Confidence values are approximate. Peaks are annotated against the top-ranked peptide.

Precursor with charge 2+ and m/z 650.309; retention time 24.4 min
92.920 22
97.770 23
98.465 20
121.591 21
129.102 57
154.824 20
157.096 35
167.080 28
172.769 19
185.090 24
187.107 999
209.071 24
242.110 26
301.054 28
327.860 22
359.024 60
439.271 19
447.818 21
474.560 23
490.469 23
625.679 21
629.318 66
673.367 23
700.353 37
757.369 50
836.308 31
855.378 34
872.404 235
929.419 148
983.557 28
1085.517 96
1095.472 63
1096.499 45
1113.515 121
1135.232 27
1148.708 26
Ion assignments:
187.11,y2
872.40,b8
929.42,b9
1113.52,b11
1085.52,a11
629.32,b5
1095.47,b11-H2O
757.37,b7
1096.50,b11-NH3
700.35,b6
157.10,internal-PS-CO
855.38,b8-NH3
167.08,internal-PS-H2O
242.11,internal-GPS
185.09,internal-PS
Candidate: RLTEEAGDGPSPA
Match confidence: 0.99
Elemental formula: C53H86N16O22; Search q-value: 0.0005; Source protein: Putative Response regulator, CheY like (Modular protein) (NITMOv2_2469, A0A0K2GE55); Location: 370-382; Precursor neutral mass: 1298.603 Da

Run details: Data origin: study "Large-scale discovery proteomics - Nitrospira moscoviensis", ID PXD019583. organism=Nitrospira moscoviensis. Sample details: run type: fraction series; strain: M-1; genome: NZ_CP011801.1; material: cells; medium: NOB mineral salts medium with nitrite; setting: membrane bioreactor, steady state; extract: soluble protein fraction, high pH reversed-phase fractionated; fraction: high pH fraction 1. Digest: trypsin. The mass spectrometer used for acquisition was Q Exactive.